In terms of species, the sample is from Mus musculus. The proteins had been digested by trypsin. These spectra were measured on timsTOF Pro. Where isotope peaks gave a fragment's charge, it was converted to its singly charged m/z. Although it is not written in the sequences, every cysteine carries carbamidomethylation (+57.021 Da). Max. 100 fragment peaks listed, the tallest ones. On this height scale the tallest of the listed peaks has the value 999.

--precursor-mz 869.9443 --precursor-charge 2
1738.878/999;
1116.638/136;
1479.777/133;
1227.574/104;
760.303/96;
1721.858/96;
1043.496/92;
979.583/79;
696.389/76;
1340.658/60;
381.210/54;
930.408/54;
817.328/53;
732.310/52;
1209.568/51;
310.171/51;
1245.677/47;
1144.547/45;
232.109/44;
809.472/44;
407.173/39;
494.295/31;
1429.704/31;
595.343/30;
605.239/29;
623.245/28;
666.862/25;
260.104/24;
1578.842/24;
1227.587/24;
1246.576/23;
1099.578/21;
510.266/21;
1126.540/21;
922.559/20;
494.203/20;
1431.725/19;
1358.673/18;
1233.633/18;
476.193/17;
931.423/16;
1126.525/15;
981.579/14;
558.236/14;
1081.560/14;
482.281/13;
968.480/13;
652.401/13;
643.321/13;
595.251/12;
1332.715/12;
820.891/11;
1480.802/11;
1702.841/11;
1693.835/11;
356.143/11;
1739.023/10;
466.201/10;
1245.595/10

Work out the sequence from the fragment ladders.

Neutral mass 1737.874 Da (precursor m/z 869.9443, 2+).

Stepping through the y ions from the C-terminus, beginning from water plus a proton (19.018):
y2 310.171: +291.153 = a gap (could be K + Y, in either order)
y3 381.210: +71.039 = A
y4 494.295: +113.085 = L/I
y5 595.343: +101.048 = T
y6 696.389: +101.046 = T
y7 809.472: +113.083 = L/I
y8 922.559: +113.087 = L/I
y9 979.583: +57.024 = G
y10 1116.638: +137.055 = H
y11 1245.677: +129.039 = E
y12 1332.715: +87.038 = S
y13 1479.777: +147.062 = F
y14 1578.842: +99.065 = V
Last y ion to MH+: 160.04 = C(+57.02)

b ladder as read from the N-terminus, with a proton (1.007) as the base:
b2 260.104: +259.097 = a gap (could be C(+57.02) + V, or M + Q, in either order)
b3 407.173: +147.069 = F
b4 494.203: +87.030 = S
b5 623.245: +129.042 = E
b6 760.303: +137.058 = H
b7 817.328: +57.025 = G
b8 930.408: +113.080 = L/I
b9 1043.496: +113.088 = L/I
b10 1144.547: +101.051 = T
b11 1245.595: +101.048 = T
b12 1358.673: +113.078 = L/I
b13 1429.704: +71.031 = A
From the end of the b ladder to the whole peptide (MH+, less water): 291.17 = a gap (could be K + Y, in either order)

Partial sequence: CVFSEHGLLTTLA{291.153}. L is written for L/I.

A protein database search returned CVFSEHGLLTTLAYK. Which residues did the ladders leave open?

291.153: YK, 291.158 by calculation
The whole peptide comes to 1737.876 Da, against 1737.874 measured.

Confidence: 0.99
What each peak is: 232.109: a2, 260.104: b2, 310.171: y2, 381.210: y3, 407.173: b3, 476.193: b4-H2O, 494.203: b4, 494.295: y4, 595.251: a5, 595.343: y5, 605.239: b5-H2O, 623.245: b5, 666.862: y12++, 696.389: y6, 732.310: a6, 760.303: b6, 809.472: y7, 817.328: b7, 922.559: y8, 930.408: b8, 979.583: y9, 1043.496: b9, 1116.638: y10, 1126.540: b10-H2O, 1144.547: b10, 1227.587: b11-H2O, 1245.595: b11, 1245.677: y11, 1332.715: y12, 1340.658: b12-H2O, 1358.673: b12, 1429.704: b13, 1479.777: y13, 1578.842: y14, 1738.878: precursor